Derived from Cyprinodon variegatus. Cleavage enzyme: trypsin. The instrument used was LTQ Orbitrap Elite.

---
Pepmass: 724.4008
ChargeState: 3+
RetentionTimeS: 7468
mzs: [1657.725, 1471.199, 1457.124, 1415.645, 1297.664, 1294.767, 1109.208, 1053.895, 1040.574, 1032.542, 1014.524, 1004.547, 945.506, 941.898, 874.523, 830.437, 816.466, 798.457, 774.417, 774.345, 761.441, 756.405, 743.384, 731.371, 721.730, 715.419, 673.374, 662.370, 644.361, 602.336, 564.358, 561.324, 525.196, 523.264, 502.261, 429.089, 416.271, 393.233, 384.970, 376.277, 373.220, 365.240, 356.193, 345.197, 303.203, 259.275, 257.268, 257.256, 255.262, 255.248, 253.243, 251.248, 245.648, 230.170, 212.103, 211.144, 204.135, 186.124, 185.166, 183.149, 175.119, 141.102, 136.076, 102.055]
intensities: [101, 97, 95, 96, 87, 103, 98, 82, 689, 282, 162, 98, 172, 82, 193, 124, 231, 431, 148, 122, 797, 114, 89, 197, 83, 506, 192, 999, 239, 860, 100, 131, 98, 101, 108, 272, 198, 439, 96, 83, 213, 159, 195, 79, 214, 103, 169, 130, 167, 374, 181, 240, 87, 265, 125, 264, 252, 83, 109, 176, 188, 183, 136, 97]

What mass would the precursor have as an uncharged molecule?
It is 2170.181 Da, since (m/z − 1.00728) × 3 gives that value.

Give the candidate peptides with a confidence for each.
(tmt)-YPATVIQEPLVQTEPTR
ID confidence: 0.99
Runners-up: none close

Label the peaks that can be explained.
* 175.119 = y1
* 373.220 = y3
* 502.261 = y4
* 731.371 = y6
* 830.437 = y7
* 1040.574 = y9
* 393.233 = b1
* 561.324 = b3
* 662.370 = b4
* 761.441 = b5
* 874.523 = b6
* 356.193 = y3-NH3
* 644.361 = b4-H2O
* 365.240 = a1
* 102.055 = immonium E
* 136.076 = immonium Y
* 230.170 = tag ion

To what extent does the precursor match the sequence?
The calculated m/z is 724.4018, so the error is -1.4 ppm.

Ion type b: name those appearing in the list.
b1, b3, b4, b5 and b6.